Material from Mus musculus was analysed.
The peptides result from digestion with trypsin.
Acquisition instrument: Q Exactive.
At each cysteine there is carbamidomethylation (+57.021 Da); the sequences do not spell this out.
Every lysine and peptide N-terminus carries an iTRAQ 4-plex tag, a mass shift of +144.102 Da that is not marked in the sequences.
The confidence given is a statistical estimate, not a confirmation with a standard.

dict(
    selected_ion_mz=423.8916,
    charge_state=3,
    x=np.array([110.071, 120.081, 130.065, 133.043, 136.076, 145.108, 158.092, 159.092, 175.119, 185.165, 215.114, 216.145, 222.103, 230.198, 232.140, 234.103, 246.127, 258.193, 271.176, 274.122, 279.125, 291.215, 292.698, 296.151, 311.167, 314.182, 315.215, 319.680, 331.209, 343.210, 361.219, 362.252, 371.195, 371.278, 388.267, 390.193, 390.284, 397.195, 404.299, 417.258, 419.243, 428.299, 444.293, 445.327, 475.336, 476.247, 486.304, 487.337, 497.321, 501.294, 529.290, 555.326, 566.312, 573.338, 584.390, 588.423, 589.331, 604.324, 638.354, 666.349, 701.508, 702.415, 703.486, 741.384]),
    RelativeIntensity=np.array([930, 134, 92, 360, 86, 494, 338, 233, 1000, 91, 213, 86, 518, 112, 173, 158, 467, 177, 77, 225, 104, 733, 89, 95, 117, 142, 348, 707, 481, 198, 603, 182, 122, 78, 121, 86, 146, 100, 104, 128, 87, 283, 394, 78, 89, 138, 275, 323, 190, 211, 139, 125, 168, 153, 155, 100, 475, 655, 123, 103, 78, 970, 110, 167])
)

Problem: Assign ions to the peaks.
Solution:
- y1+, 175.12
- y2+, 232.14
- y3+, 331.21
- y4+, 444.29
- y5+, 604.32
- y6+, 741.38
- y6++, 371.20
- b2+, 343.21
- b3+, 529.29
- b4+, 666.35
- y1-NH3+, 158.09
- y2-NH3+, 215.11
- y3-NH3+, 314.18
- a2+, 315.22
- a3+, 501.29
- a4+, 638.35
- imm H, 110.07
- imm C(cam), 133.04
- imm W, 159.09
- tag ion, 145.11

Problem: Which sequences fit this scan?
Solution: PTWHCIVGR - 0.99

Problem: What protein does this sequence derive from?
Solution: Dynein light chain 1, cytoplasmic (Dynll1, P63168), residues 52 to 60; the same sequence is also encoded elsewhere (other genes: 2).